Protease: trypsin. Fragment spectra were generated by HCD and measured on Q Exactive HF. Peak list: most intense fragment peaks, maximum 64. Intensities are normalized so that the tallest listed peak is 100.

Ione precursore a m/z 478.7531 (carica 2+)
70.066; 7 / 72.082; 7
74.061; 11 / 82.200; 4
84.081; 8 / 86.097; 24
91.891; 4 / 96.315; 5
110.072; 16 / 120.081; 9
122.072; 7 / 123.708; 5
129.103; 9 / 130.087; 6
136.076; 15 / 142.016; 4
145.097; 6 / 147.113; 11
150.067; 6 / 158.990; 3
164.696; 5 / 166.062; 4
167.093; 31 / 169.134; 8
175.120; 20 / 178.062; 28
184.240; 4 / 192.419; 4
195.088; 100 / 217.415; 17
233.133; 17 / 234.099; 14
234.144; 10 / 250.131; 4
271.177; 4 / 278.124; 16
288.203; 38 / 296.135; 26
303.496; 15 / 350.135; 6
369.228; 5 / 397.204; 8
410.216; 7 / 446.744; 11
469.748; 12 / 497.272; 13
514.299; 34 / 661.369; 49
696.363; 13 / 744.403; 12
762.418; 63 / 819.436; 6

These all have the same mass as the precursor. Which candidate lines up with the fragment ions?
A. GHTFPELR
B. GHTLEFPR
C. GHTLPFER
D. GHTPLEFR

(A)
Matched b and y ions: 7 for A, 5 for B, 5 for C and 5 for D.

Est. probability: 99%
Peak labels:
* 70.066 = imm(P)
* 74.061 = imm(T)
* 86.097 = imm(L/I)
* 110.072 = imm(H)
* 120.081 = imm(F)
* 167.093 = a2
* 175.120 = y1
* 195.088 = b2
* 271.177 = y2-NH3
* 278.124 = b3-H2O
* 288.203 = y2
* 296.135 = b3
* 469.748 = prec-H2O²⁺
* 497.272 = y4-NH3
* 514.299 = y4
* 661.369 = y5
* 744.403 = y6-H2O
* 762.418 = y6